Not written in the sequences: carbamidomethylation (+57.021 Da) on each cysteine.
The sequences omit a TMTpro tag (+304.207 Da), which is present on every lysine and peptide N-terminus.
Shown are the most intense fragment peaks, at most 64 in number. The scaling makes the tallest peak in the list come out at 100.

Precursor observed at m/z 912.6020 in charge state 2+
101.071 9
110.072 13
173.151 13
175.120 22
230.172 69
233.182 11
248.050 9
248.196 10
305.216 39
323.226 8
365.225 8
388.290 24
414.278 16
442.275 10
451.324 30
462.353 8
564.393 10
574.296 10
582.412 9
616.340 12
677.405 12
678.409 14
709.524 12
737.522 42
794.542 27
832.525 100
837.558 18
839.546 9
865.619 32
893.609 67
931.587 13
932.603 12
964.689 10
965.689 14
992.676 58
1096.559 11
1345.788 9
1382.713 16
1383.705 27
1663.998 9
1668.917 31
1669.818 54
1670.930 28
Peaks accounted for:
305.216,cleaved tag
451.324,y1+
709.524,a1+
737.522,b1+
794.542,b2+
832.525,y6+
865.619,a3+
893.609,b3+
931.587,y7+
964.689,a4+
992.676,b4+
Best match: KGVVPGGGLK
Probability correct: 99%
Close rivals: n/a
Modified residues: only the fixed ones
Chemical formula: C65[13C]21H149N15[15N]6O20
Theoretical neutral mass: 1823.1814 Da
Precursor error: +4.4 ppm
Backbone bonds with an ion: 5 of 9
Neutral mass: 1823.189 Da
Residues the ladder does not order: P5-L9

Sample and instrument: The sample was prepared from Mus musculus. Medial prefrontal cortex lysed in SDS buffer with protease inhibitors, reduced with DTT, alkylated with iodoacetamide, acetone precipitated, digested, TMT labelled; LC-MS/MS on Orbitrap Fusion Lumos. Sample details: material: medial prefrontal cortex. Enzyme used for proteolysis: trypsin. Instrument = Orbitrap Fusion Lumos.